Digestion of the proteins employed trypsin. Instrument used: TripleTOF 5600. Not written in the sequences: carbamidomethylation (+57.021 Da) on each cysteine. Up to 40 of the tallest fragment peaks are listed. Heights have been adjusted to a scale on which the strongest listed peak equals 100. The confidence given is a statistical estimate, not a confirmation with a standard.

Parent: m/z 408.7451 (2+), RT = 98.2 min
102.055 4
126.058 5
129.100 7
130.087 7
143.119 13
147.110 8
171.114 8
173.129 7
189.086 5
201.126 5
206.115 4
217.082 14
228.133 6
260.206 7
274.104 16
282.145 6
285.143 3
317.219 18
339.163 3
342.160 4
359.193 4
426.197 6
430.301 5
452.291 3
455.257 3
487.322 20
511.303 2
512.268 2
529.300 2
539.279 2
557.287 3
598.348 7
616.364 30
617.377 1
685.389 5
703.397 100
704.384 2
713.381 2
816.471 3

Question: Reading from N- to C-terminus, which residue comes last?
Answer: K, that is, lysine.

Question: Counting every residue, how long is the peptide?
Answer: Length: 8 residues.

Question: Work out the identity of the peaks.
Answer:
317.219  y3
430.301  y4
487.322  y5
616.364  y6
703.397  y7
201.126  b2
557.287  b6
129.100  y1-H2O
130.087  y1-NH3
598.348  y6-H2O
685.389  y7-H2O
539.279  b6-H2O
173.129  a2
529.300  a6
143.119  internal GL-CO
171.114  internal GL
189.086  internal SE-CO
217.082  internal SE
228.133  internal GLG
274.104  internal SEG
102.055  imm(E)

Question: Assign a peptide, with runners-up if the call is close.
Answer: ISEGLGLK - 0.99

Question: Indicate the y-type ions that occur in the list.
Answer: y3, y4, y5, y6 and y7.

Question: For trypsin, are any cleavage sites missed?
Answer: The peptide contains none.